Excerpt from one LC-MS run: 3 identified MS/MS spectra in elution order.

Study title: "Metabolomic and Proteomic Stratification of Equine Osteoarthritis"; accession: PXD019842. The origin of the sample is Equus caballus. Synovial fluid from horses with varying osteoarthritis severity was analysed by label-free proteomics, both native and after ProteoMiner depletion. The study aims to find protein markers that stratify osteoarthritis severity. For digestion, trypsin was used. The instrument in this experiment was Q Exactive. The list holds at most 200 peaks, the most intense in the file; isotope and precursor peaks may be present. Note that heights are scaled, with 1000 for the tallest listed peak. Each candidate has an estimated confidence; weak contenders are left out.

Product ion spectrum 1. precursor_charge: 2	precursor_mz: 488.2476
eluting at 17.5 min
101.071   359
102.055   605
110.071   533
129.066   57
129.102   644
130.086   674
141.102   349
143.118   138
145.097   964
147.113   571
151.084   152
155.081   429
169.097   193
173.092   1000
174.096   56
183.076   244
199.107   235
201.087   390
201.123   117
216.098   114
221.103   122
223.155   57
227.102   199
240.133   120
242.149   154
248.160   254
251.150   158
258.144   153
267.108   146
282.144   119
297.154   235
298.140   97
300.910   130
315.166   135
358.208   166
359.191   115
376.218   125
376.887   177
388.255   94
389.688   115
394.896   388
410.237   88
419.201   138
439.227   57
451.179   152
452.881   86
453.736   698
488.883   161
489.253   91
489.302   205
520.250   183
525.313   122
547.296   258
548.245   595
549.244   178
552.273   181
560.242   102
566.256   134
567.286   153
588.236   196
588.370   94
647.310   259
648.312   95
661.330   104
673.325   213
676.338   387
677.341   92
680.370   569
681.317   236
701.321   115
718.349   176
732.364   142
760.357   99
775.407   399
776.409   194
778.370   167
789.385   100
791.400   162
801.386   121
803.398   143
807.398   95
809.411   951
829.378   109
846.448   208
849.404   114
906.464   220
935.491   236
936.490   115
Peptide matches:
1) EAVEHLQK, carrying a sodium ion in place of a proton (+21.982 Da) at an undetermined site (prob. 0.90)
Observed mass: 974.481 Da
Matched peaks: 173.09 = a2 | 130.09 = y1-NH3 | 129.10 = y1-H2O | 102.06 = a1 | 147.11 = y1 | 110.07 = imm(H) | 775.41 = y6 | 201.09 = b2 | 676.34 = y5 | 101.07 = imm(Q) | 183.08 = b2-H2O | 673.33 = a6 | 846.45 = y7 | 588.24 = b5 | 776.41 = y6 13C | 258.14 = y2-NH3 | 451.18 = b4 | 525.31 = y4 | 801.39 = a7 | 282.14 = b3-H2O | 701.32 = b6 | 829.38 = b7 | 560.24 = a5 | 388.26 = y3 | 677.34 = y5 13C | 174.10 = a2 13C

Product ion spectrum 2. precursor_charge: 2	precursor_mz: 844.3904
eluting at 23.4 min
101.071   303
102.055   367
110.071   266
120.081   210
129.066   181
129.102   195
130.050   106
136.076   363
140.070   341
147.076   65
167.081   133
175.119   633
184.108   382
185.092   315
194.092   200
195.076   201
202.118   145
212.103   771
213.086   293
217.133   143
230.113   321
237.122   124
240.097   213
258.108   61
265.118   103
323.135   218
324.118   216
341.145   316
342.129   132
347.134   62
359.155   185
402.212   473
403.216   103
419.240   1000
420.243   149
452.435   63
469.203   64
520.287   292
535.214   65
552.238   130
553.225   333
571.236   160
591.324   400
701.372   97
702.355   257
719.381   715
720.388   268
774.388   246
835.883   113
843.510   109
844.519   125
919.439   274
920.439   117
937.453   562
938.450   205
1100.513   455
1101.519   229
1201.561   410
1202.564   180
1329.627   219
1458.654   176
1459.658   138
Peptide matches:
1) QTEQTYW[Dioxidation]QATPFR (prob. 0.90)
Theoretical neutral mass: 1686.7638 Da
Mass error: +1.4 ppm
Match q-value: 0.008
Observed mass: 1686.766 Da
Order not fixed by the main ion series: Q1-T2, P11-F12
Matched peaks: 419.24 = y3 | 212.10 = b2-H2O | 719.38 = y6 | 175.12 = y1 | 937.45 = y7 | 402.21 = y3-NH3 | 1100.51 = y8 | 1201.56 = y9 | 591.32 = y5 | 102.06 = imm(E) | 136.08 = imm(Y) | 230.11 = b2 | 341.15 = b3-H2O | 101.07 = a1 | 213.09 = b2-NH3 | 520.29 = y4 | 919.44 = y7-H2O | 720.39 = y6 13C | 702.36 = y6-NH3 | 1101.52 = y8 13C | 1329.63 = y10 | 240.10 = internal EQ-H2O | 120.08 = imm(F) | 938.45 = y7 13C | 359.16 = b3 | 1202.56 = y9 13C | 1458.65 = y11 | 571.24 = b5-NH3 | 420.24 = y3 13C | 202.12 = a2 | 1459.66 = y11 13C | 342.13 = b3-NH3 | 237.12 = internal TY-CO | 920.44 = y7-H2O 13C | 403.22 = y3-NH3 13C | 265.12 = internal TY | 701.37 = y6-H2O | 469.20 = b4-H2O | 347.13 = internal W[Dioxidation]Q | 258.11 = internal EQ

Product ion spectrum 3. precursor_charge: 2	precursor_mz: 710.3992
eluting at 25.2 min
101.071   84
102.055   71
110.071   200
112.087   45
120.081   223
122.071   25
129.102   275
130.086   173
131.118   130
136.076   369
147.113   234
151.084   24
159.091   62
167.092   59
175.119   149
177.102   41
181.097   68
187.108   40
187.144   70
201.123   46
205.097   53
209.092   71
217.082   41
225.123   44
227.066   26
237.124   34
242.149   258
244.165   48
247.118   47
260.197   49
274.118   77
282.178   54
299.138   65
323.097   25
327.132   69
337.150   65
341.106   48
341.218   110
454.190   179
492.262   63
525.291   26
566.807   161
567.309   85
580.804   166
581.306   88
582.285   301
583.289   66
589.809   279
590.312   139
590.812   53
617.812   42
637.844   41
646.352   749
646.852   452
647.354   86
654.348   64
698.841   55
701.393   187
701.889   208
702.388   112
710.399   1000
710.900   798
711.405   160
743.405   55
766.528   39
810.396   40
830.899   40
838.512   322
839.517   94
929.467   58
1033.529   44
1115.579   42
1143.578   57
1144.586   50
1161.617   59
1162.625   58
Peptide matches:
1) LQVLRLDGNEIK and a sodium ion in place of a proton (+21.982 Da), position not fixed by the fragments (prob. 0.90)
Observed mass: 1418.784 Da
Matched peaks: 710.40 = p++ | 710.90 = p++ 13C | 838.51 = b7 | 582.29 = y5 | 129.10 = y1-H2O | 242.15 = b2 | 147.11 = y1 | 701.89 = p-NH3++ | 701.39 = p-H2O++ | 130.09 = y1-NH3 | 580.80 = b10++ | 711.41 = p++ 13C2 | 702.39 = p-NH3++ 13C | 341.22 = b3 | 839.52 = b7 13C | 581.31 = b10++ 13C | 101.07 = imm(Q) | 583.29 = y5 13C | 1161.62 = y10-NH3 | 1162.63 = y10-NH3 13C | 1143.58 = b10-NH3 | 1144.59 = b10-NH3 13C | 260.20 = y2 | 112.09 = imm(R-NH3) | 225.12 = b2-NH3 | 810.40 = y7 | 323.10 = internal GNE[Cation:Na]